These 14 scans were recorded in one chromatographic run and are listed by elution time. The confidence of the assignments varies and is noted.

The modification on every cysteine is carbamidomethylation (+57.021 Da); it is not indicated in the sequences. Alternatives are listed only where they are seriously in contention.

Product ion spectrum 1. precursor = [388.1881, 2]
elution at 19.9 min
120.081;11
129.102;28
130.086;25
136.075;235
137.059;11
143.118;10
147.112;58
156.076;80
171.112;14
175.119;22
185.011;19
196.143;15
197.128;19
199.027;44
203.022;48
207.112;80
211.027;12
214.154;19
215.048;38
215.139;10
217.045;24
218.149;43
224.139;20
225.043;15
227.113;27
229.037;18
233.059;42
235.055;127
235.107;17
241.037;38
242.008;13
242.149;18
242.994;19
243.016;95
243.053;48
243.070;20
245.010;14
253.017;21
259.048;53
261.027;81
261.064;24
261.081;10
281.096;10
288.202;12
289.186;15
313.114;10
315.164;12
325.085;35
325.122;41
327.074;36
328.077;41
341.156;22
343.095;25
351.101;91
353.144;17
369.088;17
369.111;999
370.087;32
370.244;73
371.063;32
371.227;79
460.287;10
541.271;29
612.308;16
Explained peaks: 136.075 = imm Y | 156.076 = y1 | 207.112 = a2 | 227.113 = y2 | 235.107 = b2 | 341.156 = y3 | 541.271 = y5 | 612.308 = y6
Rank 1: YASINAH
Probability correct: 75%
Measured neutral mass: 774.362 Da

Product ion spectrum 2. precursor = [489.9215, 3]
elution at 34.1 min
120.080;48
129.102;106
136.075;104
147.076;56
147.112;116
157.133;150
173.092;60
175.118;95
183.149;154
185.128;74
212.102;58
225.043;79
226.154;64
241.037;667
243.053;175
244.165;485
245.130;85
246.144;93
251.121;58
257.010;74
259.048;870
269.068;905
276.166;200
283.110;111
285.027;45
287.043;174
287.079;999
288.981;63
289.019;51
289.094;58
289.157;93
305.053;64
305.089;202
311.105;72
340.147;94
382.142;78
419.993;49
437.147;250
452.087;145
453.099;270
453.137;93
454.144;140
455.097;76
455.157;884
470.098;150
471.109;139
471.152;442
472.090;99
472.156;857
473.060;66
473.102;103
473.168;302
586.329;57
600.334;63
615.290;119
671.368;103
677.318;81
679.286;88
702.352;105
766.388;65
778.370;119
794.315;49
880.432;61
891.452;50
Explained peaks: 175.118 = y1 | 183.149 = a2 | 251.121 = y5-H2O 2+ | 276.166 = y2 | 289.157 = b6 2+ | 677.318 = y7 | 778.370 = y8 | 891.452 = y9
Rank 1: PLASAHLTSAAGDTR
Probability correct: 40%
Measured neutral mass: 1466.743 Da

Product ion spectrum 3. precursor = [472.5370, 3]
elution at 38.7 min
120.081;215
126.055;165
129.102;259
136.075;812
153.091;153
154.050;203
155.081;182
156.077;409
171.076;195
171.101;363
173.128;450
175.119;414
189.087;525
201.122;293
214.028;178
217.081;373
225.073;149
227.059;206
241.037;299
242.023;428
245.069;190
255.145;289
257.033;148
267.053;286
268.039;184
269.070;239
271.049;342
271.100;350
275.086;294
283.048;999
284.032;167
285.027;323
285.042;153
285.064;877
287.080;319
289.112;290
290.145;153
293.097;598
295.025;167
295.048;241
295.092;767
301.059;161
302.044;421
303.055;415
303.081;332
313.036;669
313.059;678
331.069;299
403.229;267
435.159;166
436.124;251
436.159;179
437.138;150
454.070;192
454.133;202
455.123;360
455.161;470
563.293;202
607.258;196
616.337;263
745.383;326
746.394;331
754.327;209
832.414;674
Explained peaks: 120.081 = imm F | 136.075 = imm Y | 156.077 = y1 | 189.087 = a2 | 217.081 = b2 | 607.258 = y5 | 754.327 = y6
Rank 1: SEAGYGPFGQEHH
Probability correct: 65%
Measured neutral mass: 1414.589 Da

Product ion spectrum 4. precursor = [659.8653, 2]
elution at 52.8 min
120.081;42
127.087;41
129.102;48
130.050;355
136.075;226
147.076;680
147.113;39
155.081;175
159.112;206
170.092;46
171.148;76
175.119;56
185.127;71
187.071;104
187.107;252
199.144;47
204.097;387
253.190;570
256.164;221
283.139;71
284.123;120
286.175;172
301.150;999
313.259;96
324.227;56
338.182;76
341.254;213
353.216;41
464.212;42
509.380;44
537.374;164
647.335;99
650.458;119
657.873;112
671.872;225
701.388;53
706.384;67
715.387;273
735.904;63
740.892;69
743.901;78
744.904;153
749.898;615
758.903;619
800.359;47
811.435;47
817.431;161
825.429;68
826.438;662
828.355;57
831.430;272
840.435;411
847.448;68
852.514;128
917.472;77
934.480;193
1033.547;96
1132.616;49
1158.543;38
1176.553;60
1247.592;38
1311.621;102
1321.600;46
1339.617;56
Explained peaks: 129.102 = y1-H2O | 147.113 = y1 | 159.112 = a2 | 187.107 = b2 | 286.175 = b3 | 647.335 = y6 | 847.448 = y8 | 934.480 = y9 | 1033.547 = y10 | 1132.616 = y11
Rank 1: SVVVSTVSGNELK
Probability correct: 80%
Measured neutral mass: 1317.716 Da

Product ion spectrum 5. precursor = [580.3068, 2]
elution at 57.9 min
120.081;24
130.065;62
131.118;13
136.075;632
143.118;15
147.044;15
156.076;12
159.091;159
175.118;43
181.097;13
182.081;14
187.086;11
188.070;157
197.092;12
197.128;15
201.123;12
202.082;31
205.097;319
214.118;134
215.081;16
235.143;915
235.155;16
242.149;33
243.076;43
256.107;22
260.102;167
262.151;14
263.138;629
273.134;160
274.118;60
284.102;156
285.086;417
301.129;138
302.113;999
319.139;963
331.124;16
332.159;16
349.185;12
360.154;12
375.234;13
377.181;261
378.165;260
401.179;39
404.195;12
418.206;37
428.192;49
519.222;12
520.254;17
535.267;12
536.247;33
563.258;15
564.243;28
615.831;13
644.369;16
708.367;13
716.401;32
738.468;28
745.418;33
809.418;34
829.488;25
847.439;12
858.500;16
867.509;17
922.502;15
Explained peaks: 175.118 = y1 | 202.082 = b2 | 262.151 = y2 | 331.124 = b3 | 375.234 = y3 | 716.401 = y6 | 829.488 = y7
Rank 1: SNELNNIISR
Probability correct: 40%
Measured neutral mass: 1158.599 Da

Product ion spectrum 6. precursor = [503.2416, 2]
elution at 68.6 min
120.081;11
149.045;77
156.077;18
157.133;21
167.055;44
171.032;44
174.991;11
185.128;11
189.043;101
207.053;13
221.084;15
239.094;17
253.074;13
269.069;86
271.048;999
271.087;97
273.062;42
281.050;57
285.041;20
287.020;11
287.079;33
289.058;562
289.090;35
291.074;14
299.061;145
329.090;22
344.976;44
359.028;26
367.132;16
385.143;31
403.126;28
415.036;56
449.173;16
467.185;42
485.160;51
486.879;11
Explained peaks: no assignments
Rank 1: not identified
Measured neutral mass: 1004.469 Da

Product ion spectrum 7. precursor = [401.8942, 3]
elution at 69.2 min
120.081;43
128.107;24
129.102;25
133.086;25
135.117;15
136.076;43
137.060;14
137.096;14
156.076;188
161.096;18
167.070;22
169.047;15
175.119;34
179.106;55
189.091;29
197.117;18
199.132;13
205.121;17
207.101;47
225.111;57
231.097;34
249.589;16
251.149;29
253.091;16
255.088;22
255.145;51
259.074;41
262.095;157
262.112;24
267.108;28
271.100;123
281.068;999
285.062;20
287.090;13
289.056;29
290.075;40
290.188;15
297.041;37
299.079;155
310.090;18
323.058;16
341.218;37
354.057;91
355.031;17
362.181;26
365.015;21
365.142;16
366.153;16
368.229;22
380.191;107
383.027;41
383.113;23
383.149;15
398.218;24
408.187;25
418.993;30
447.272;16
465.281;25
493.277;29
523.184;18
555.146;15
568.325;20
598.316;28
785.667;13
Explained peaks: 156.076 = y1 | 255.145 = y2 | 362.181 = b3-H2O | 368.229 = y3 | 380.191 = b3 | 465.281 = a4 | 493.277 = b4 | 598.316 = y5
Rank 1: LEHLITELVH
Probability correct: 85%
Modifications: none | Theoretical neutral mass: 1202.6659 Da | Explained intensity: 15% | Measured neutral mass: 1202.661 Da

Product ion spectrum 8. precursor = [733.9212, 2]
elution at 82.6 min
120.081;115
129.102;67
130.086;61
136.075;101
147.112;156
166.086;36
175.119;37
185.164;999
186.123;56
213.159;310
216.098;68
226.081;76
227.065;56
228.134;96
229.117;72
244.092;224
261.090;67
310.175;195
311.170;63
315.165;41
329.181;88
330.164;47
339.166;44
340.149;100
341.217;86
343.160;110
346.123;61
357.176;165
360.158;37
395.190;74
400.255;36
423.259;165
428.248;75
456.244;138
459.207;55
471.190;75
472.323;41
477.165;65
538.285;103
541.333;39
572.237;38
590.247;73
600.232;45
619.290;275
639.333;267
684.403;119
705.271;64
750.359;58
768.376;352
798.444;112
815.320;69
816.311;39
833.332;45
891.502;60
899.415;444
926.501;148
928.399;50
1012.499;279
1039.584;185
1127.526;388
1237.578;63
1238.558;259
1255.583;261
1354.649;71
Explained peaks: 175.119 = y1 | 311.170 = b3-H2O | 329.181 = b3 | 400.255 = a4 | 428.248 = b4 | 472.323 = y4 | 541.333 = b5 | 684.403 = y6 | 798.444 = y7 | 926.501 = y8 | 1039.584 = y9
Rank 1: ITNVLQNPDLALR
Probability correct: 90%
Modifications: none | Theoretical neutral mass: 1465.8253 Da | Explained intensity: 11% | Measured neutral mass: 1465.828 Da

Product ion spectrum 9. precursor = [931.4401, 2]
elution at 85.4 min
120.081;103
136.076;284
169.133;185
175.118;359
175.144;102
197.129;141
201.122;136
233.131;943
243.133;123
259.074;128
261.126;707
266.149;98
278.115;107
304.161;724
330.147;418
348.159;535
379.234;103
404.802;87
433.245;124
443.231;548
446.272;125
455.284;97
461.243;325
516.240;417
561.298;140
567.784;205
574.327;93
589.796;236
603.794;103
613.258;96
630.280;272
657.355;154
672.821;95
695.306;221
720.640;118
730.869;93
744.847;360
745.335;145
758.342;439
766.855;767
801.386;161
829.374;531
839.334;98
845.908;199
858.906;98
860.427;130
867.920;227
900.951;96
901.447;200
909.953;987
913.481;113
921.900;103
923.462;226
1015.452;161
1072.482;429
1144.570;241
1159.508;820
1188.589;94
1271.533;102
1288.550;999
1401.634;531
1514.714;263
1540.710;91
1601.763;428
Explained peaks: 175.118 = y1 | 197.129 = b2-CH4SO | 201.122 = int IS | 233.131 = a2 | 243.133 = int IE | 261.126 = b2 | 304.161 = y2 | 330.147 = b3-H2O | 348.159 = b3 | 433.245 = a4 | 443.231 = b4-H2O | 461.243 = b4 | 516.240 = y4 | 574.327 = b5 | 613.258 = y5-NH3 | 630.280 = y5 | 758.342 = y6 | 801.386 = y14 2+ | 829.374 = y7 | 1015.452 = y8 | 1072.482 = y9 | 1159.508 = y10 | 1271.533 = y11-NH3 | 1288.550 = y11 | 1401.634 = y12 | 1514.714 = y13 | 1540.710 = b14-H2O | 1601.763 = y14
Rank 1: M[+15.9949]ISLIESGWAQNPDER
Probability correct: 99%
Modifications: oxidation on M1 | Theoretical neutral mass: 1860.8676 Da | Explained intensity: 61% | Measured neutral mass: 1860.866 Da

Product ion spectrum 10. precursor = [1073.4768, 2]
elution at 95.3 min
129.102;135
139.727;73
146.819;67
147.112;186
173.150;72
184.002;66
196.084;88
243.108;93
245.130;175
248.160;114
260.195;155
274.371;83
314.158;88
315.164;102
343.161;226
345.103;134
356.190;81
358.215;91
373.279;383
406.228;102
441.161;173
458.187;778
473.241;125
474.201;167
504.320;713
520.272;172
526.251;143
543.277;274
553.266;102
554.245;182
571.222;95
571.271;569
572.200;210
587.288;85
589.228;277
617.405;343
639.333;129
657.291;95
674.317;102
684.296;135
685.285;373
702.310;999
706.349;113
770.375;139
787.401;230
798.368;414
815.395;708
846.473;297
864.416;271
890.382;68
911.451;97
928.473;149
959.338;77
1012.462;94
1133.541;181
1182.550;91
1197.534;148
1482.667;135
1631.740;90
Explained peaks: 129.102 = y1-H2O | 147.112 = y1 | 248.160 = y2 | 356.190 = b4 | 406.228 = y4 | 520.272 = y5 | 706.349 = y6 | 864.416 = y8 | 1133.541 = y10-CH4SO | 1197.534 = y10 | 1482.667 = y13
Rank 1: LGQGCFGEVWM[+15.9949]GTWNGTTK picked at isotope +1
Probability correct: 98%
Modifications: oxidation on M11 | Theoretical neutral mass: 2143.9455 Da | Explained intensity: 14% | Measured neutral mass: 2144.939 Da (M+1 peak)

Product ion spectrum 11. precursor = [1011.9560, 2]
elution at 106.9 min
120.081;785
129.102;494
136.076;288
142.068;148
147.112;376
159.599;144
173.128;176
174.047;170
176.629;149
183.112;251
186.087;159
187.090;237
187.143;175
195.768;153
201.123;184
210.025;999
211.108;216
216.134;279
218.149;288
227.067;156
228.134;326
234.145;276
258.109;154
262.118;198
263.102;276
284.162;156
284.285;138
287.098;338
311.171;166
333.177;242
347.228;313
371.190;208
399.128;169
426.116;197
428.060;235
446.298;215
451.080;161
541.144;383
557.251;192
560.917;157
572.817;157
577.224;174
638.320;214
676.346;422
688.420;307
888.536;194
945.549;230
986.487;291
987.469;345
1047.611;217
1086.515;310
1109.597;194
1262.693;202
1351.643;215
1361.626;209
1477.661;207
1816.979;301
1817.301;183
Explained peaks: 120.081 = imm F | 129.102 = y1-H2O | 136.076 = imm Y | 147.112 = y1 | 201.123 = y2-NH3 | 211.108 = b2-NH3 | 218.149 = y2 | 228.134 = b2 | 287.098 = int NGD | 333.177 = y3 | 676.346 = y6 | 986.487 = y8 | 1361.626 = y12
Rank 1: LNGDFDGGNFYFTELDAK
Probability correct: 90%
Modifications: none | Theoretical neutral mass: 2021.9007 Da | Explained intensity: 30% | Measured neutral mass: 2021.897 Da

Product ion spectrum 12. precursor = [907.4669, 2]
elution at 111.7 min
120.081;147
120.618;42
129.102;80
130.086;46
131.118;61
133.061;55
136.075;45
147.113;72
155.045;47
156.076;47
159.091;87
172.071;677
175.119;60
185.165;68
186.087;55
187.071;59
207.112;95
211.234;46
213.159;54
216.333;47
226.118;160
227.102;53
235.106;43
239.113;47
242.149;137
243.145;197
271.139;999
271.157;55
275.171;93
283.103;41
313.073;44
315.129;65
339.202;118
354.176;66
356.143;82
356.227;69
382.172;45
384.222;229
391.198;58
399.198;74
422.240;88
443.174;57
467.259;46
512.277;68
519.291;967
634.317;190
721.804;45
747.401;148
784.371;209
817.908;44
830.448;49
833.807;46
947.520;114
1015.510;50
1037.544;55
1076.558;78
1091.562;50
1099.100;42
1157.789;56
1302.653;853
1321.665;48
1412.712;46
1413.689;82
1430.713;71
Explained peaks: 120.081 = imm F | 129.102 = y1-H2O | 130.086 = y1-NH3 | 147.113 = y1 | 155.045 = b2-NH3 | 172.071 = b2 | 185.165 = int VL-CO | 213.159 = int VL | 226.118 = int QP | 227.102 = int PE | 242.149 = int LQ | 243.145 = a3 | 271.139 = b3 | 275.171 = y3 | 339.202 = int LQP | 356.143 = int PEE | 356.227 = a4 | 384.222 = b4 | 422.240 = y4 | 443.174 = int PEES | 512.277 = b5 | 519.291 = y5 | 634.317 = y6 | 747.401 = y7 | 947.520 = y9 | 1076.558 = y10 | 1302.653 = y12 | 1412.712 = y13-H2O | 1413.689 = y13-NH3 | 1430.713 = y13
Rank 1: GNVLQPEESLLDPFGAK
Probability correct: 99%
Modifications: none | Theoretical neutral mass: 1812.9258 Da | Explained intensity: 75% | Measured neutral mass: 1812.919 Da

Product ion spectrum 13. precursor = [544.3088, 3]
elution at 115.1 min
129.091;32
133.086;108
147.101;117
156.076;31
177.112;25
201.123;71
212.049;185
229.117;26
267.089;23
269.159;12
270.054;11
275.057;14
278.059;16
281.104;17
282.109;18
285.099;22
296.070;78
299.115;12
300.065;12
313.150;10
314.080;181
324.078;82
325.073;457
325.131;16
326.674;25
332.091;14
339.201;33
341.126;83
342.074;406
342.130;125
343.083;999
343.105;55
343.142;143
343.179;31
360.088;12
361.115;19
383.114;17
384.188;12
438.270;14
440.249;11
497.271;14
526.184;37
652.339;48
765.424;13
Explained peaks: 156.076 = y1 | 201.123 = a2 | 229.117 = b2 | 269.159 = y2 | 326.674 = y6 2+ | 652.339 = y6 | 765.424 = y7
Rank 1: DITPLQVVLPNTALH
Probability correct: 50%
Measured neutral mass: 1629.905 Da

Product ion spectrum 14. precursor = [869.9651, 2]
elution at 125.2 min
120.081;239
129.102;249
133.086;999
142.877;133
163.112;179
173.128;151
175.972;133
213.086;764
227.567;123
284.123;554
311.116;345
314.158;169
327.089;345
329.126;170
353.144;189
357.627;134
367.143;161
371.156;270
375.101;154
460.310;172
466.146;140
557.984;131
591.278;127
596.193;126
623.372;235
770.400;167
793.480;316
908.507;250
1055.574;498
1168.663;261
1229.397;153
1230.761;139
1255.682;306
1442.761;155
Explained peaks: 120.081 = imm F | 129.102 = y1-H2O | 173.128 = a2 | 284.123 = int PDA | 371.156 = int SPDA | 460.310 = y4 | 623.372 = y5 | 793.480 = y7 | 908.507 = y8 | 1055.574 = y9 | 1168.663 = y10 | 1255.682 = y11
Rank 1: ISPDASLFDAVYSLIK
Probability correct: 90%
Modifications: none | Theoretical neutral mass: 1737.9189 Da | Explained intensity: 41% | Measured neutral mass: 1737.916 Da

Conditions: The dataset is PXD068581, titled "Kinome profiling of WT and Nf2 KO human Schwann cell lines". Species: Homo sapiens. Kinome profiling of an immortalized human Schwann cell line (02.3 2lambda) comparing a control line with three NF2 knockout clones generated by CRISPR-Cas9, to find kinases altered by NF2 loss in schwannoma models. Kinases were enriched by multiplexed inhibitor beads and measured by LC-MS/MS. The sample: strain: hTERT ipn02.3 2lambda Schwann cell line; material: cultured Schwann cells; genotype: NF2 knockout; clone: NF2 knockout clone 3; medium: DMEM with 10% fetal bovine serum; extract: multiplexed kinase inhibitor bead (MIB) enrichment. The proteins were cleaved with trypsin. Measured on Q Exactive HF (HCD).